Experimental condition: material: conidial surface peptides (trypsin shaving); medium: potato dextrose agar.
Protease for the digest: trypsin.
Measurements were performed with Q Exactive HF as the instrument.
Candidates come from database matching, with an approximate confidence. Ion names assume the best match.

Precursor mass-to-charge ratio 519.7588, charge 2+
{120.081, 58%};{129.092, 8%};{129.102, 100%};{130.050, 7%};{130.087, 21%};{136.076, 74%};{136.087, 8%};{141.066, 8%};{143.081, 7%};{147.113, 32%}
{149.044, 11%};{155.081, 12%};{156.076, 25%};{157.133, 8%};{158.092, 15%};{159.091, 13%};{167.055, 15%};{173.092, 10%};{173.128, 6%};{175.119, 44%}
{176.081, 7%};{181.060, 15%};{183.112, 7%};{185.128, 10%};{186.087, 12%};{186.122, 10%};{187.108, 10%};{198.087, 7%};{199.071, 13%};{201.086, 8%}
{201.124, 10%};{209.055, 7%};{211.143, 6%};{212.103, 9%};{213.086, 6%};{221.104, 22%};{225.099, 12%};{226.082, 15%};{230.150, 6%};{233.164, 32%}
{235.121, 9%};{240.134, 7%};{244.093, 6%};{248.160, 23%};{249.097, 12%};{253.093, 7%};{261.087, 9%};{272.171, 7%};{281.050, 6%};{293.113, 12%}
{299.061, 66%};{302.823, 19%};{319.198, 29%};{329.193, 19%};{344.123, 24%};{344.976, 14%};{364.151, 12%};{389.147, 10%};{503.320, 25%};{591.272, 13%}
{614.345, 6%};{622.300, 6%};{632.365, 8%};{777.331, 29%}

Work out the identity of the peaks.
y1 = 147.113 | y2 = 248.160 | y3 = 319.198 | y5 = 503.320 | y6 = 632.365 | b2 = 244.093 | y1-H2O = 129.102 | y1-NH3 = 130.087 | y2-H2O = 230.150 | y6-H2O = 614.345 | b2-H2O = 226.082 | b3-H2O = 389.147 | internal YEA = 364.151 | imm Y = 136.076

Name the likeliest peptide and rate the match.
1. ENYEAIATK [secure]

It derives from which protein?
Meiotic sister chromatid recombination protein 1 (ALT_1736, A0AAN4T7K6, Aspergillus lentulus), residues 127 to 135.

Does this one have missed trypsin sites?
None were missed.

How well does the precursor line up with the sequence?
A theoretical m/z of 519.7587 puts the error at +0.1 ppm.

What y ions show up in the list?
y1, y2, y3, y5 and y6.